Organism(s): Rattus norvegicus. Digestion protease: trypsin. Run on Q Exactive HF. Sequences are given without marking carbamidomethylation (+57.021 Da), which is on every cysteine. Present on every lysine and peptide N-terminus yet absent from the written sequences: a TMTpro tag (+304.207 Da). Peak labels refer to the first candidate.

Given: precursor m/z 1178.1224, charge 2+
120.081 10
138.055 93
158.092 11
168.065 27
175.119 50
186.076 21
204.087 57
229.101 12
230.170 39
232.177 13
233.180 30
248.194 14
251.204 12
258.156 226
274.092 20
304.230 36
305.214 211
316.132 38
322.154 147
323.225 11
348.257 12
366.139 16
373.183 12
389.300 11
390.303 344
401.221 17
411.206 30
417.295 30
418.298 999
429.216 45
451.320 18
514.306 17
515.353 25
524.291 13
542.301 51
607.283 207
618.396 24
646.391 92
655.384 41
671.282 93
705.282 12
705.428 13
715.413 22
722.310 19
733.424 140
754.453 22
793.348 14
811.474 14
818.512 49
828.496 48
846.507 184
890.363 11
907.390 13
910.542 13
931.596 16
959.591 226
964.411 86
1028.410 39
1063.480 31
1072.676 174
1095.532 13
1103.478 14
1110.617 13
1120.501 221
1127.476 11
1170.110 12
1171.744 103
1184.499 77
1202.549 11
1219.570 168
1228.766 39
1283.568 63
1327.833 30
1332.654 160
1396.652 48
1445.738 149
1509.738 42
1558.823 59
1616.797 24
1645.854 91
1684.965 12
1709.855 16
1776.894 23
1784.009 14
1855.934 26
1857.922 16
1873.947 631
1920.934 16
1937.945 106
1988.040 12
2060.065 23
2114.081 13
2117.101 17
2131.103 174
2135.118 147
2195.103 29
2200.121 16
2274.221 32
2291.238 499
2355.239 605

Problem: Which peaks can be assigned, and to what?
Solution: y1 (175.119), y2 (322.154), y5 (671.282), y9 (1028.410), y10 (1127.476), y11 (1184.499), y12 (1283.568), y13 (1396.652), y14 (1509.738), y16 (1709.855), y18 (1937.945), b1 (418.298), b2 (515.353), b3 (646.391), b4 (733.424), b5 (846.507), b6 (959.591), b7 (1072.676), b8 (1171.744), b9 (1228.766), b10 (1327.833), b14 (1684.965), y1-NH3 (158.092), y2-CH4SO (258.156), y3-CH4SO (373.183), y5-CH4SO (607.283), y6-CH4SO (722.310), y7-CH4SO (793.348), y8-CH4SO (907.390), y9-CH4SO (964.411), y10-CH4SO (1063.480), y11-CH4SO (1120.501), y12-CH4SO (1219.570), y13-CH4SO (1332.654), y14-CH4SO (1445.738), y15-CH4SO (1558.823), y16-CH4SO (1645.854), y17-CH4SO (1776.894), y18-CH4SO (1873.947), y18-NH3 (1920.934), b4-H2O (715.413), b5-H2O (828.496), a1 (390.303), a3 (618.396), a4 (705.428), a5 (818.512), a6 (931.596), prec (2355.239), int(PMS) (316.132), int(PMSI) (429.216), int(PMSII) (542.301), int(PMSIII) (655.384), Imm-F (120.081), tag ion (305.214)

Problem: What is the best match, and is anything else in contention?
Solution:
#1 LPMSIIIVGVGNADFSDM(+15.99)R [very high]